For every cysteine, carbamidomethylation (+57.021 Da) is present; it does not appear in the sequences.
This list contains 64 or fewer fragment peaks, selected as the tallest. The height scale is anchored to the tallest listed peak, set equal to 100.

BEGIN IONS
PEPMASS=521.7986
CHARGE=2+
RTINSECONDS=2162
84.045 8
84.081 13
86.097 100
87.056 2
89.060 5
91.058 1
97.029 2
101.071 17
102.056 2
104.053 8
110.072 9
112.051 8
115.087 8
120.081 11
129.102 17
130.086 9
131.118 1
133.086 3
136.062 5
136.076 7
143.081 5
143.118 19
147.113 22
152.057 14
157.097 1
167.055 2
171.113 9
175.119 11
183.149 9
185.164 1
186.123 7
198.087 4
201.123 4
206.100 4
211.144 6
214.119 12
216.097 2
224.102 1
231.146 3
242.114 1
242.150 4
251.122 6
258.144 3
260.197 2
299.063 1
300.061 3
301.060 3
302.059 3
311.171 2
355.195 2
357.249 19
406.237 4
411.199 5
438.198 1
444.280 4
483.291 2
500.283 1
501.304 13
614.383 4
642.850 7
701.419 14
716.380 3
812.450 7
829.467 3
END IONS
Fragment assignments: {"y1 +K": 147.11, "y2 +I": 260.20, "y3 +P": 357.25, "y4 +S": 444.28, "y5 +G": 501.30, "y6 +L": 614.38, "y7 +S": 701.42, "b2 +(+43.01)-GI": 214.12, "y1-H2O": 129.10, "y1-NH3": 130.09, "y5-H2O": 483.29, "y5-H2O 2+": 242.15, "y8-NH3": 812.45, "y8-H2O 2+": 406.24, "b4-H2O": 411.20, "a2": 186.12, "internal-LG-CO": 143.12, "internal-LG": 171.11, "internal-PI-CO": 183.15, "internal-QS-H2O": 198.09, "internal-SL": 201.12, "internal-PI": 211.14, "internal-QS": 216.10, "internal-GSP-H2O": 224.10, "internal-GSP": 242.11, "internal-SLG": 258.14, "internal-LGSP": 355.20, "Q-NH3 immonium": 84.05, "K-NH3 immonium": 84.08, "L/I immonium": 86.10, "Q immonium": 101.07}
Peptide: (+43.01)-GIQSLGSPIK (99%)
Modified residues: carbamylation on the N-terminus | Calculated monoisotopic mass: 1041.5819 Da | Error: +0.8 ppm | Explained intensity: 70% | Precursor neutral mass: 1041.583 Da | Order not fixed by the main ion series: G1-I2

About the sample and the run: Biological source: Homo sapiens. The sample: material: lung tissue; clinical group: adjacent non-tumor lung; method: label-free LC-MS/MS, Q Exactive, basic reversed-phase fractionation; fraction: bRPLC fraction 05. The proteins had been digested by trypsin. Peptides were fragmented with HCD.